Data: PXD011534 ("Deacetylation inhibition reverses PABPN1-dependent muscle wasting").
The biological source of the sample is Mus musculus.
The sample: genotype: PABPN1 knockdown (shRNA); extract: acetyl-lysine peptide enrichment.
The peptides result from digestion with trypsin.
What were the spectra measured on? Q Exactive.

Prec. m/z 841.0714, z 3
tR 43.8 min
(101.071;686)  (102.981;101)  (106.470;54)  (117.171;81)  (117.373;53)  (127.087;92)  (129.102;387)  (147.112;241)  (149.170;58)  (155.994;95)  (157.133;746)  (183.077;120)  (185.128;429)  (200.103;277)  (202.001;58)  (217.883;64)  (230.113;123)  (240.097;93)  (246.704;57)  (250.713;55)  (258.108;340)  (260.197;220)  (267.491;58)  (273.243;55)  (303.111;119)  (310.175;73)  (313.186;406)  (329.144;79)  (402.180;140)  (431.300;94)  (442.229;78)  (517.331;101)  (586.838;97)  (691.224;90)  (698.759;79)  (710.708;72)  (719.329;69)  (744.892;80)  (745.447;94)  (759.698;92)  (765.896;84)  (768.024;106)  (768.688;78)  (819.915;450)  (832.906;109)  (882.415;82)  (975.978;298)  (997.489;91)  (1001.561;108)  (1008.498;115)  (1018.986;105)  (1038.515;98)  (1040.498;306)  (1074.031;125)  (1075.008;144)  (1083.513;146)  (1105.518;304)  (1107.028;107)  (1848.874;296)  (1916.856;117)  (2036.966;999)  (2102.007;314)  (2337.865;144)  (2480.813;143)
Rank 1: LAQESTM(+15.99)DVENDK(+43.01)QQLDEKLK, good, 85% or another sequence or form, speculative, 15%
Mods: oxidation on M7 and carbamylation on K13 | Monoisotopic mass: 2520.2014 Da | Error: -3.6 ppm | Share of listed intensity explained: 37% | Backbone bonds with an ion: 10 of 20 | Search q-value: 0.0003 | Taxon: Mus musculus
Peak annotations:
101.07  Q immonium
129.10  y_1-H2O
147.11  y_1
157.13  a_2
185.13  b_2
260.20  y_2
313.19  b_3
329.14  int(AQE)
442.23  b_4
517.33  y_4
586.84  y_9++
745.45  y_6
765.90  y_12++
1001.56  y_8
1008.50  y_17-CH4SO++
1040.50  y_17++